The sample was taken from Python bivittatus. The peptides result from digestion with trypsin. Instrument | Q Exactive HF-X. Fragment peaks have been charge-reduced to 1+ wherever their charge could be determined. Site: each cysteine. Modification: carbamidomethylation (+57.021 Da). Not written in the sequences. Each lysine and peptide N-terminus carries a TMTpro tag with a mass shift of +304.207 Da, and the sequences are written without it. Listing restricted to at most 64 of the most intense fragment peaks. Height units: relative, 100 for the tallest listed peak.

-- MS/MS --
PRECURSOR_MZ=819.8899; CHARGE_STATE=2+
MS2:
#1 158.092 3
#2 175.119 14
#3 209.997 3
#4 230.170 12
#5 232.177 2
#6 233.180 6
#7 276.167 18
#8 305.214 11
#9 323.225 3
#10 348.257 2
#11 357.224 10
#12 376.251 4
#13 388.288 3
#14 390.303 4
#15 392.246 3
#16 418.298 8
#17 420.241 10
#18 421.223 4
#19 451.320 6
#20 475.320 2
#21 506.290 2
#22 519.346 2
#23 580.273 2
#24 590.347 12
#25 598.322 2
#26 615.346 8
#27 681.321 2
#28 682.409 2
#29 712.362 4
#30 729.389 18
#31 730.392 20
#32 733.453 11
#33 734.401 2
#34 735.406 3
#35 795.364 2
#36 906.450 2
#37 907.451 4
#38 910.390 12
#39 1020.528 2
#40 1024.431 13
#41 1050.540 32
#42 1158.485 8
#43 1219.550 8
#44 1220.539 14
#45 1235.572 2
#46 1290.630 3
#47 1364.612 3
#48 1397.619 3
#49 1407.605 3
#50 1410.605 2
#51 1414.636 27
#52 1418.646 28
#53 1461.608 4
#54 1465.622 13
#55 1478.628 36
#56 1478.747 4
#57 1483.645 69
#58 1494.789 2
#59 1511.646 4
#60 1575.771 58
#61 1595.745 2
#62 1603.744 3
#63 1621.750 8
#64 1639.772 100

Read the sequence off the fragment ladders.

Charge 2+ and m/z 819.8899 put the neutral mass of the precursor at 1637.765 Da.

Series: y; read from: C-terminus; start: water plus a proton (19.018):
y1 175.119: +156.101 = R
y2 276.167: +101.048 = T
y(n) 615.346: +339.179 = residues left unassigned
y(n) 729.389: +114.043 = N
Mass difference, last y ion to MH+: 909.38 = residues left unassigned

With a proton (1.007) as the starting point, the b ladder from the N-terminus reads:
b1 420.241: +419.234 = D with the terminal +304.21
b2 580.273: +160.032 = C(+57.02)
b3 681.321: +101.048 = T
b4 795.364: +114.043 = N
b5 910.390: +115.026 = D
b6 1024.431: +114.041 = N

Result: DCTNDN(339.179 Da)TR, incomplete where a mass is shown.

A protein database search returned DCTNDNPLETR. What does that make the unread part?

The gap of 339.179 is PLE, calculated 339.179.
Total: 1637.764 Da calculated, 1637.765 Da from the precursor.

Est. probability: 99%
What each peak is: 158.092: y_1-NH3, 175.119: y_1, 276.167: y_2, 305.214: intact tag, 392.246: a_1, 420.241: b_1, 580.273: b_2, 598.322: y_5-NH3, 615.346: y_5, 681.321: b_3, 712.362: y_6-NH3, 729.389: y_6, 795.364: b_4, 910.390: b_5, 1024.431: b_6